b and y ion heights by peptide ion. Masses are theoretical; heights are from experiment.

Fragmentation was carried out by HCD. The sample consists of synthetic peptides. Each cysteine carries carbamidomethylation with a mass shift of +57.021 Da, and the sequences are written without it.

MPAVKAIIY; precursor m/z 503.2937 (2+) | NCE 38
182.081 [100.0] (y1)
229.101 [16.0] (b2)
295.165 [39.0] (y2)
300.138 [40.0] (b3)
399.206 [16.0] (b4)
437.773 [19.0] (y8(2+))
479.286 [2.0] (y4)
527.301 [12.0] (b5)
598.338 [49.0] (b6)
607.381 [18.0] (y5)
706.450 [14.0] (y6)
711.422 [31.0] (b7)
777.487 [14.0] (y7)
824.506 [3.0] (b8)
874.540 [12.0] (y8)

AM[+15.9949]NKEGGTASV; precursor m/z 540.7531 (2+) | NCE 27
118.086 [18.0] (y1)
205.118 [100.0] (y2)
219.080 [17.0] (b2)
276.155 [7.0] (y3)
333.123 [8.0] (b3)
403.179 [18.0] (b8(2+))
438.698 [13.0] (b9(2+))
482.214 [17.0] (b10(2+))
590.260 [9.0] (b5)
704.303 [7.0] (b7)
748.384 [5.0] (y8)
805.351 [22.0] (b8)
862.427 [40.0] (y9)
876.388 [48.0] (b9)
963.420 [20.0] (b10)

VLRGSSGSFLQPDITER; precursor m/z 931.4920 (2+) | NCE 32
175.119 [62.0] (y1)
213.160 [6.0] (b2)
304.162 [7.0] (y2)
369.261 [15.0] (b3)
405.209 [12.0] (y3)
426.282 [2.0] (b4)
446.238 [3.0] (b9(2+))
518.293 [100.0] (y4)
566.809 [3.0] (b11(2+))
615.336 [2.0] (b12(2+))
633.320 [4.0] (y5)
657.368 [3.0] (b7)
730.373 [41.0] (y6)
744.400 [5.0] (b8)
825.416 [11.0] (y15(2+))
858.432 [12.0] (y7)
881.958 [6.0] (y16(2+))
891.468 [17.0] (b9)
971.516 [10.0] (y8)
1004.552 [13.0] (b10)
1118.584 [7.0] (y9)
1132.611 [44.0] (b11)
1205.616 [6.0] (y10)
1262.638 [9.0] (y11)
1344.691 [80.0] (b13)
1349.670 [8.0] (y12)
1436.702 [5.0] (y13)
1457.775 [5.0] (b14)
1493.723 [25.0] (y14)
1687.865 [22.0] (b16)

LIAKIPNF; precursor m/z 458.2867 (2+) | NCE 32
166.086 [9.0] (y1)
227.175 [14.0] (b2)
280.129 [9.0] (y2)
298.213 [2.0] (b3)
377.182 [100.0] (y3)
426.307 [17.0] (b4)
490.266 [11.0] (y4)
539.392 [14.0] (b5)
618.361 [3.0] (y5)
689.398 [28.0] (y6)
750.487 [2.0] (b7)
802.482 [2.0] (y7)

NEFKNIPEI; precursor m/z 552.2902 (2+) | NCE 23
132.102 [19.0] (y1)
244.093 [31.0] (b2)
261.145 [4.0] (y2)
358.197 [100.0] (y3)
373.695 [1.0] (b6(2+))
391.161 [9.0] (b3)
422.222 [8.0] (b7(2+))
471.281 [1.0] (y4)
486.743 [16.0] (b8(2+))
495.269 [2.0] (y8(2+))
519.256 [3.0] (b4)
633.299 [7.0] (b5)
713.419 [13.0] (y6)
746.383 [86.0] (b6)
843.436 [5.0] (b7)
860.488 [55.0] (y7)
972.479 [29.0] (b8)
989.530 [1.0] (y8)

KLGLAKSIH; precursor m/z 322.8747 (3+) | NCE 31
156.077 [100.0] (y1)
242.648 [2.0] (y4(2+))
269.161 [14.0] (y2)
278.166 [9.0] (y5(2+))
299.208 [4.0] (b3)
334.708 [10.0] (y6(2+))
356.193 [33.0] (y3)
363.219 [33.0] (y7(2+))
412.292 [3.0] (b4)
419.761 [16.0] (y8(2+))
483.329 [3.0] (b5)
484.288 [18.0] (y4)
555.325 [27.0] (y5)
668.409 [3.0] (y6)
725.430 [13.0] (y7)

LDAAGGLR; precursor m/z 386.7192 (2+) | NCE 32
175.119 [37.0] (y1)
229.118 [53.0] (b2)
288.203 [4.0] (y2)
300.155 [12.0] (b3)
345.224 [5.0] (y3)
402.246 [56.0] (y4)
473.283 [45.0] (y5)
544.320 [100.0] (y6)
659.347 [66.0] (y7)

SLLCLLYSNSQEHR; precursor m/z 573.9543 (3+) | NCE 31
175.119 [21.0] (y1)
201.123 [75.0] (b2)
312.178 [21.0] (y2)
314.207 [13.0] (b3)
429.197 [14.0] (y7(2+))
441.220 [10.0] (y3)
474.238 [5.0] (b4)
510.728 [45.0] (y8(2+))
567.270 [34.0] (y9(2+))
569.279 [8.0] (y4)
587.322 [4.0] (b5)
623.812 [32.0] (y10(2+))
656.311 [15.0] (y5)
703.828 [41.0] (y11(2+))
760.370 [36.0] (y12(2+))
770.354 [18.0] (y6)
857.386 [79.0] (y7)
1020.449 [100.0] (y8)
1133.533 [39.0] (y9)
1246.617 [17.0] (y10)